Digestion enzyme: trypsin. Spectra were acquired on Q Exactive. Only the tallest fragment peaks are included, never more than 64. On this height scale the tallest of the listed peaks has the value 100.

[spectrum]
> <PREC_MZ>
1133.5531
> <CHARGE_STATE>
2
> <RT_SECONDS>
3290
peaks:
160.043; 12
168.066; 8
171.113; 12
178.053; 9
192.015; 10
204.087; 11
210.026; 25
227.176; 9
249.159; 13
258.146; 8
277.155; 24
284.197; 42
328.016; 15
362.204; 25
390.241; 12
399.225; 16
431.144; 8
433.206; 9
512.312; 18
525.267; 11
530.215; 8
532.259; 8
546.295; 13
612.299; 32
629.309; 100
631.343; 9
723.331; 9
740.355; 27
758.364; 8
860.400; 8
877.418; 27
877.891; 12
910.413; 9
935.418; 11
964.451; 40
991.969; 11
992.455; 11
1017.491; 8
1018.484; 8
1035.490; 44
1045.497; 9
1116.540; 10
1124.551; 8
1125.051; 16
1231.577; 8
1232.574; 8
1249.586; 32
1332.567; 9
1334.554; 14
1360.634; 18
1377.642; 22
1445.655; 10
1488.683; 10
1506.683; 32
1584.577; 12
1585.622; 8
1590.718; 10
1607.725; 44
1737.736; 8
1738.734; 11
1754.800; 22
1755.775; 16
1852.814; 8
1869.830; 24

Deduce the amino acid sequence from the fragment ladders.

The precursor has m/z 1133.5531 and charge 2+, which gives a neutral mass of 2265.092 Da.

y ladder, starting at 19.018 for water plus a proton, read from the C-terminus:
y ion 362.204: +343.186 = a gap (residues unknown)
y ion 525.267: +163.063 = Y
y ion 612.299: +87.032 = S
y ion 740.355: +128.056 = Q
y ion 877.418: +137.063 = H
y ion 964.451: +87.033 = S
y ion 1035.490: +71.039 = A
y ion 1249.586: +214.096 = a gap that may be D + V (this step gives no order)
y ion 1377.642: +128.056 = Q
y ion 1506.683: +129.041 = E
y ion 1607.725: +101.042 = T
y ion 1754.800: +147.075 = F
y ion 1869.830: +115.030 = D
Delta (MH+ - last y): 396.27 = a gap (residues unknown)

b fragments, read from the N-terminus, starting with one proton (1.007):
b2 171.113: +170.106 = a gap that may be A + V, or G + L/I (this step gives no order)
b3 284.197: +113.084 = L/I
b5 512.312: +228.115 = a gap that may be D + L/I, or E + V (this step gives no order)

b 284.197 plus y 1869.830 differs from the neutral mass plus two protons by 113.08 = L/I

Partial sequence: (170.106 Da)LLDFTEQ(214.096 Da)ASHQSY(343.186 Da). I and L are not distinguished.

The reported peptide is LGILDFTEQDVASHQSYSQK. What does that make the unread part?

170.106 Da is LG, whose residues add up to 170.106.
214.096 Da is DV, whose residues add up to 214.095.
343.186 Da is SQK, whose residues add up to 343.186.
Peptide mass: 2265.091 Da (calculated).

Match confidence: secure, 99%
Fragment ions:
y3 362.204
y4 525.267
y5 612.299
y6 740.355
y7 877.418
y8 964.451
y9 1035.490
y11 1249.586
y12 1377.642
y13 1506.683
y14 1607.725
y15 1754.800
y16 1869.830
y16++ 935.418
y17++ 991.969
b2 171.113
b3 284.197
b5 512.312
y2-NH3 258.146
y6-NH3 723.331
y10-H2O 1116.540
y11-H2O 1231.577
y13-H2O 1488.683
y14-NH3 1590.718
y16-NH3 1852.814
precursor-H2O++ 1124.551
precursor-NH3++ 1125.051
IL internal 227.176
GILD internal 399.225
y11-H2O 13C 1232.574